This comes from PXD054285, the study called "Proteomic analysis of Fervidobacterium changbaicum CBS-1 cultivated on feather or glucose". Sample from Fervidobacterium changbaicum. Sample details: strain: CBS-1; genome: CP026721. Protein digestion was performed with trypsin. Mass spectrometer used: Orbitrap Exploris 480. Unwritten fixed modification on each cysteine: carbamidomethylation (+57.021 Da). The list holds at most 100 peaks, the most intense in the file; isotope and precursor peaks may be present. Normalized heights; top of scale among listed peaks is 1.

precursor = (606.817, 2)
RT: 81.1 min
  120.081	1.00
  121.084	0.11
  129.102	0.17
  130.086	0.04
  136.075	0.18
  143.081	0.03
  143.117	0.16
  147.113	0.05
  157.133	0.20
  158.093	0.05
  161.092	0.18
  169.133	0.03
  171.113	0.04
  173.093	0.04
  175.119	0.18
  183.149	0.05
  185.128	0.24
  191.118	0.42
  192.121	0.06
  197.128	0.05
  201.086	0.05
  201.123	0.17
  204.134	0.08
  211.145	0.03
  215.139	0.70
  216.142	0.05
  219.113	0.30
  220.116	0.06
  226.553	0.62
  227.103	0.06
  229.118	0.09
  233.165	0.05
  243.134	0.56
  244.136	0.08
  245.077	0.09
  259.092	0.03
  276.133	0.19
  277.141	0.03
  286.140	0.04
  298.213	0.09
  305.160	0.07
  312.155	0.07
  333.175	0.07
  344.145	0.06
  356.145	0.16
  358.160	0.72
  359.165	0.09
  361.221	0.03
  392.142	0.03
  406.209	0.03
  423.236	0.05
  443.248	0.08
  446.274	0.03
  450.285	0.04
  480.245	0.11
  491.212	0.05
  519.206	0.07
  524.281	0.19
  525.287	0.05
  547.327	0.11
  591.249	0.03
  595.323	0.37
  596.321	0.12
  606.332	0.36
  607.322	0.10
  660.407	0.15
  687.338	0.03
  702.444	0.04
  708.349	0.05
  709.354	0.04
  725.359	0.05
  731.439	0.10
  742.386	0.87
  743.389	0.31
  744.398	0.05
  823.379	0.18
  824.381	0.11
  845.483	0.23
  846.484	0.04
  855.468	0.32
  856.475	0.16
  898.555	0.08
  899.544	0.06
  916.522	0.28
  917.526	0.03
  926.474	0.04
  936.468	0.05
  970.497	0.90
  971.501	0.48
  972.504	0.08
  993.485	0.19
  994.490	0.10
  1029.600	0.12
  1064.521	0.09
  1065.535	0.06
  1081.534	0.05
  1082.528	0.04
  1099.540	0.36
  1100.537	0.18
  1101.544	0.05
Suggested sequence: IEDIFATTFR
Probability correct: 99%
Modified residues: none | Matched intensity: 60% | Protein: Peptidase M3 (CBS1_05135, A0AAE5XBJ8) | Neutral mass: 1211.619 Da
Peak annotations: imm. F = 120.081 | imm. F 13C = 121.084 | y1-NH3 = 158.093 | internal AT = 173.093 | y1 = 175.119 | internal FA-CO = 191.118 | internal FA-CO 13C = 192.121 | internal DI-CO = 201.123 | a2 = 215.139 | a2 13C = 216.142 | internal FA = 219.113 | internal FA 13C = 220.116 | internal DI = 229.118 | b2 = 243.134 | b2 13C = 244.136 | internal ED = 245.077 | y2-NH3 = 305.160 | b3 = 358.160 | b3 13C = 359.165 | y3-NH3 = 406.209 | y3 = 423.236 | y4 = 524.281 | y4 13C = 525.287 | y5 = 595.323 | y5 13C = 596.321 | y6-NH3 = 725.359 | y6 = 742.386 | y6 13C = 743.389 | y6 13C2 = 744.398 | y7 = 855.468 | y7 13C = 856.475 | y8 = 970.497 | y8 13C = 971.501 | y8 13C2 = 972.504 | y9-H2O = 1081.534 | y9 = 1099.540 | y9 13C = 1100.537 | y9 13C2 = 1101.544